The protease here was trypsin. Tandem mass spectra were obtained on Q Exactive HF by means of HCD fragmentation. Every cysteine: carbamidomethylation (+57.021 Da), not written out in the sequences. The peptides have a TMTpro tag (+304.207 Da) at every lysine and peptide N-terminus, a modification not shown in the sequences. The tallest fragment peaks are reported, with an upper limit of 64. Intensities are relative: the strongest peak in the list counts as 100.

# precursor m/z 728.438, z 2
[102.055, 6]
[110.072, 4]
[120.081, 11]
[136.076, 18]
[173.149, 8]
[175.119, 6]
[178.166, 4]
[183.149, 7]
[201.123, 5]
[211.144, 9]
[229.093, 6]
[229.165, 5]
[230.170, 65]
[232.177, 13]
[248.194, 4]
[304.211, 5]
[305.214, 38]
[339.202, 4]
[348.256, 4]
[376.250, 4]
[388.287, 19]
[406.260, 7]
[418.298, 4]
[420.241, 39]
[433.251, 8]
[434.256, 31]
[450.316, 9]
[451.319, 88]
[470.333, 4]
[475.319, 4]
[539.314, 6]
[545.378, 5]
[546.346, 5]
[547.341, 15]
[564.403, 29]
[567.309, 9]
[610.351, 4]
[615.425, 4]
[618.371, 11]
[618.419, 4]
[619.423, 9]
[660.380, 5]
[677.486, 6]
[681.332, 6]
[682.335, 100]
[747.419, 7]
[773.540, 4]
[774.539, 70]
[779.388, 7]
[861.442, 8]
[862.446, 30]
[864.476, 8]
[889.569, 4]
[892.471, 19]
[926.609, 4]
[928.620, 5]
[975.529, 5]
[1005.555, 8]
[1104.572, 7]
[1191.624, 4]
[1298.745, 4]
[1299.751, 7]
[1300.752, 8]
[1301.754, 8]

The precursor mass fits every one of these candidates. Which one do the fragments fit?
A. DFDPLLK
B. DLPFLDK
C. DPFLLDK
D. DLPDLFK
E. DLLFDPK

A, which is DFDPLLK.

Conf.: secure, 99%
Peak identities: 682.335 is b3, 451.319 is y1, 774.539 is y4, 420.241 is b1, 305.214 is whole tag, 564.403 is y2, 892.471 is b5, 120.081 is imm(F), 211.144 is internal PL, 567.309 is b2, 1005.555 is b6, 864.476 is a5, 183.149 is internal PL-CO, 779.388 is b4, 677.486 is y3, 539.314 is a2, 889.569 is y5